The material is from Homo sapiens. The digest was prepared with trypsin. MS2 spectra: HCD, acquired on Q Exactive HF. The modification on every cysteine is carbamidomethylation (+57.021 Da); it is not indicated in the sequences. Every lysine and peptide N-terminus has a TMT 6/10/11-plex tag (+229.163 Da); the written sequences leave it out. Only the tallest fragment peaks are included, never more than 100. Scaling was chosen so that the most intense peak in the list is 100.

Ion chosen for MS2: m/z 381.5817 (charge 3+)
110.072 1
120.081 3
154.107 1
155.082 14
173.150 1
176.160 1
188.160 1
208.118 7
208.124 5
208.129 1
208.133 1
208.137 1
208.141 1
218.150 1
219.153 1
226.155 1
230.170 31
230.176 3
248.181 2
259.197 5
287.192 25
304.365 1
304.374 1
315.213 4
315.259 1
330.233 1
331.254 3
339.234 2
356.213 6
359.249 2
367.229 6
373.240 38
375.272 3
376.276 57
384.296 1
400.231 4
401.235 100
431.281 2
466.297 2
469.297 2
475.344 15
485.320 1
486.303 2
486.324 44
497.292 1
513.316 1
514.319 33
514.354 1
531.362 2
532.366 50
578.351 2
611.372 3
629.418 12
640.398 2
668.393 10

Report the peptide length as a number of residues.
Peptide length = 7 residues.

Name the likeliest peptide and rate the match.
GNLPGVK
Match confidence: 99%

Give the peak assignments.
376.276 y1 +K | 475.344 y2 +V | 532.366 y3 +G | 629.418 y4 +P | 315.213 y4++ | 287.192 b1 +G | 401.235 b2 +N | 514.319 b3 +L | 611.372 b4 +P | 668.393 b5 +G | 359.249 y1-NH3 | 514.354 y3-H2O | 497.292 b3-NH3 | 259.197 a1 | 373.240 a2 | 486.324 a3 | 640.398 a5 | 155.082 internal PG | 230.170 whole tag

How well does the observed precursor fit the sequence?
theoretical_mz=381.5814; error=+0.7 ppm.

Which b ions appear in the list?
b1, b2, b3, b4 and b5.

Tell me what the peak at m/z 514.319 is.
The signal at m/z 514.319 corresponds to b3, namely the first 3 residues (GNL), charge 1+.